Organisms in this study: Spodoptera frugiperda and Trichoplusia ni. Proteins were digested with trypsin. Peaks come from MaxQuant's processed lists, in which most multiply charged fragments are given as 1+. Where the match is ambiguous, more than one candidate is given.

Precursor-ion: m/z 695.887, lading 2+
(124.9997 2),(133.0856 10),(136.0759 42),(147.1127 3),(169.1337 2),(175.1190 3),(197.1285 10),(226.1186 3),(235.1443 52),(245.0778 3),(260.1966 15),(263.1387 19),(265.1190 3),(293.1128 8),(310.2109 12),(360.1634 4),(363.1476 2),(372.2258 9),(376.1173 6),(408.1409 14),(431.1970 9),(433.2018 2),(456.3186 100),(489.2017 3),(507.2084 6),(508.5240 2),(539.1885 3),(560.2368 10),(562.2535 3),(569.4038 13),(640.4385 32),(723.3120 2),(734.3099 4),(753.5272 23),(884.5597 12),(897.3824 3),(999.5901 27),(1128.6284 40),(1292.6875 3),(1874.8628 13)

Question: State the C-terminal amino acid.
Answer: That is lysine (K).

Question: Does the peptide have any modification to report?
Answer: No modifications to list.

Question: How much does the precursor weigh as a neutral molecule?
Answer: 1389.759 Da, where the mass equals 2 times (m/z − 1.00728).

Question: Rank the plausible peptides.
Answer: VYEDMLAIPVIK
Confidence in the match: 0.99

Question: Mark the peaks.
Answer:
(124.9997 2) [?],(133.0856 10) [?],(136.0759 42) [immonium Y],(147.1127 3) [y1],(169.1337 2) [internal PV-CO],(175.1190 3) [?],(197.1285 10) [internal PV],(226.1186 3) [?],(235.1443 52) [a2],(245.0778 3) [internal ED],(260.1966 15) [y2],(263.1387 19) [b2],(265.1190 3) [internal YE-CO],(293.1128 8) [internal YE],(310.2109 12) [internal IPV],(360.1634 4) [?],(363.1476 2) [?],(372.2258 9) [?],(376.1173 6) [internal EDM],(408.1409 14) [internal YED],(431.1970 9) [internal DMLA],(433.2018 2) [?],(456.3186 100) [y4],(489.2017 3) [b4-H2O],(507.2084 6) [b4],(508.5240 2) [?],(539.1885 3) [?],(560.2368 10) [?],(562.2535 3) [?],(569.4038 13) [y5],(640.4385 32) [y6],(723.3120 2) [?],(734.3099 4) [?],(753.5272 23) [y7],(884.5597 12) [y8],(897.3824 3) [?],(999.5901 27) [y9],(1128.6284 40) [y10],(1292.6875 3) [?],(1874.8628 13) [?]

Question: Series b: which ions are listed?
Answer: b2 and b4.

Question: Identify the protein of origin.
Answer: Bifunctional glutamate/proline--tRNA ligase (LOC113498448, A0A7E5W0U1, Trichoplusia ni), residues 1387 to 1398.

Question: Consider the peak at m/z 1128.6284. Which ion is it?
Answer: m/z 1128.6284 is due to y10, that is, the last 10 residues (EDMLAIPVIK), charge 1+.